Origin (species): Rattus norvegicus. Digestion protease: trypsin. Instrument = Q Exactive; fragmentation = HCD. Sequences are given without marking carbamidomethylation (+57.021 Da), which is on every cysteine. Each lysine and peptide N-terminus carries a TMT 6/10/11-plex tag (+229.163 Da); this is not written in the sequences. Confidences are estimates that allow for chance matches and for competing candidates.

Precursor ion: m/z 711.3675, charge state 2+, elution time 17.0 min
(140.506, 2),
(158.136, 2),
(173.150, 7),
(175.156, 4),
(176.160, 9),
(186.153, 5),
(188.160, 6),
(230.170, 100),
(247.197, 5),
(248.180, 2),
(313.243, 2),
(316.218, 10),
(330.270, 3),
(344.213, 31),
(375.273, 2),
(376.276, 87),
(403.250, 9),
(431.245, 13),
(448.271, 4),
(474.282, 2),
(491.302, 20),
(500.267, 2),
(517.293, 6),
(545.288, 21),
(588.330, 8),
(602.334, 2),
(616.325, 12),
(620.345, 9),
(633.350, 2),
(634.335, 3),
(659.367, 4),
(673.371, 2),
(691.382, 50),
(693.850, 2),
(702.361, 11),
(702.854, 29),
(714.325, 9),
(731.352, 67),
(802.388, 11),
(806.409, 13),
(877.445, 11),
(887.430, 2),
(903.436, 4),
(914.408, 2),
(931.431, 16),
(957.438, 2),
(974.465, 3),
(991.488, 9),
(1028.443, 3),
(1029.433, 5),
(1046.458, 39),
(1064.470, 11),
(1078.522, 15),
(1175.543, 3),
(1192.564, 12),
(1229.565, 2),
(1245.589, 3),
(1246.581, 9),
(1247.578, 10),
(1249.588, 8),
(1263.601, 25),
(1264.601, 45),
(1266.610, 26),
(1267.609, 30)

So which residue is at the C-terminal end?
Residue: lysine (K).

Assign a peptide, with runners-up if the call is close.
NSNADAEDK (99%)

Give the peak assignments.
230.170 = tag ion, 316.218 = a1, 344.213 = b1, 376.276 = y1, 403.250 = a2, 431.245 = b2, 491.302 = y2, 517.293 = a3, 545.288 = b3, 588.330 = a4, 602.334 = y3-H2O, 616.325 = b4, 620.345 = y3, 673.371 = y4-H2O, 691.382 = y4, 702.361 = prec-H2O^2, 702.854 = prec-NH3^2, 714.325 = b5-NH3, 731.352 = b5, 802.388 = b6, 806.409 = y5, 877.445 = y6, 903.436 = a7, 914.408 = b7-NH3, 931.431 = b7, 974.465 = y7-NH3, 991.488 = y7, 1028.443 = b8-H2O, 1029.433 = b8-NH3, 1046.458 = b8, 1078.522 = y8

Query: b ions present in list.
b1, b2, b3, b4, b5, b6, b7 and b8.